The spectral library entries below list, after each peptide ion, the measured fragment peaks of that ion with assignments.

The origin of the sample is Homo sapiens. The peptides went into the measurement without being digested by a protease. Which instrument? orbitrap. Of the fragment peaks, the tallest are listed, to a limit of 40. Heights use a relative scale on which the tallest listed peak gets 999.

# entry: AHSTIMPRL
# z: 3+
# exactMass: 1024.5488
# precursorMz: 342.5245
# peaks
72.081/74; 84.082/49; 86.097/874 <imm. L/I>; 104.053/834 <imm. M>; 110.072/72 <imm. H>; 129.102/111
132.102/78 <y1>; 139.021/95; 141.102/39; 150.058/71; 156.102/53; 175.120/47
192.077/51; 193.132/36 <y3^2>; 201.124/576; 209.104/326 <b2>; 254.161/135 <int. PR>; 272.172/349
288.202/36 <y2>; 296.136/50 <b3>; 323.871/54; 325.213/63; 360.029/210; 361.027/42
361.162/85; 368.229/45 <y3-17>; 379.173/273 <b4-18>; 385.256/999 <y3>; 397.184/134 <b4>; 403.213/55
474.246/41; 482.275/69 <a5>; 492.257/186 <b5-18>; 510.268/110 <b5>; 516.296/212 <y4>; 552.364/121
649.411/54; 701.413/134; 798.466/118; 1024.577/170
How sure: 99%

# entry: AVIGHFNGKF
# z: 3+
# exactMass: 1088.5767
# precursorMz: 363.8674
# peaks
84.082/156 <imm. K-17>; 86.097/463 <imm. L/I>; 110.072/231 <imm. H>; 120.081/322 <imm. F>; 129.102/386; 136.076/92
143.118/999 <a2>; 166.087/224 <y1>; 167.093/36 <int. GH-28>; 171.113/198 <b2>; 178.062/33; 183.114/46
185.165/90; 186.124/100 <int. GK>; 195.088/144 <int. GH>; 257.140/28 <int. HF-28>; 283.140/61; 285.134/35 <int. HF>
294.181/28 <y2>; 308.173/129 <int. IGH>; 312.650/18; 342.157/63 <int. GHF>; 375.190/36 <y6^2>; 429.225/31
430.210/30; 447.234/18 <y4-18>; 455.240/26 <int. IGHF>; 456.199/69 <int. GHFN>; 460.245/30 <y8^2>; 465.245/52 <y4>
513.222/38; 584.292/18; 609.282/27; 612.314/110 <y5>; 624.288/80; 626.305/46
641.312/60; 772.406/31; 806.389/146 <y7>; 1089.577/95 <parent>
How sure: 99%